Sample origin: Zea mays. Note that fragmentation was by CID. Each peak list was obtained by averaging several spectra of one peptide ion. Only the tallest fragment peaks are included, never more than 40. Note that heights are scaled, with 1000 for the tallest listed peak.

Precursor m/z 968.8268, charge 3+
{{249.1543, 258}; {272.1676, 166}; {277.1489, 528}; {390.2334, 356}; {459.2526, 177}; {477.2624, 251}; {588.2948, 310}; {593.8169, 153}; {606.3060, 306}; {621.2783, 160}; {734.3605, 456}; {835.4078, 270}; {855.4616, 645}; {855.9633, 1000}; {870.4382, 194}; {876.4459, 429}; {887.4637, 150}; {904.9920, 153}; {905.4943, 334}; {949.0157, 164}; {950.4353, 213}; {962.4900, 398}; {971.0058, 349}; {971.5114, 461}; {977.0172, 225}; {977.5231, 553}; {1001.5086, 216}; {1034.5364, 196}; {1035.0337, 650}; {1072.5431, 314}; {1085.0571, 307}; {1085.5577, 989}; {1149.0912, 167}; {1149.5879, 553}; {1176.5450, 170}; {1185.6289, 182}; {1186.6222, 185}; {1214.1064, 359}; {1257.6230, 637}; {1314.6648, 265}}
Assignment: LYLSEQ[Deamidated]TDGSVPN[Deamidated]TLVIANC[Carbamidomethyl]EVVKPR (high)
Chemical formula: C126H206N32O44S | Theoretical neutral mass: 2903.4586 Da | Matched intensity: 56% | Backbone bonds with an ion: 15 of 25 | Residues whose order the peaks leave open: L1-Y2, P12-V16, C20-K24, P25-R26
Matched peaks: y15++ at 855.96, y20++ at 1085.56, y19++ at 1035.03, y18++ at 977.52, b2 at 277.15, b3 at 390.23, y16++ at 905.49, y9 at 1072.54, b5-H2O at 588.29, b5 at 606.31, y24++ at 1314.66, a2 at 249.15, b4 at 477.26, y8 at 1001.51, y7-NH3 at 870.44, y10 isotope at 1186.62, y10 at 1185.63, b4-H2O at 459.25, b11-H2O at 1176.55, y2 at 272.17, y17++ at 949.02, y7 at 887.46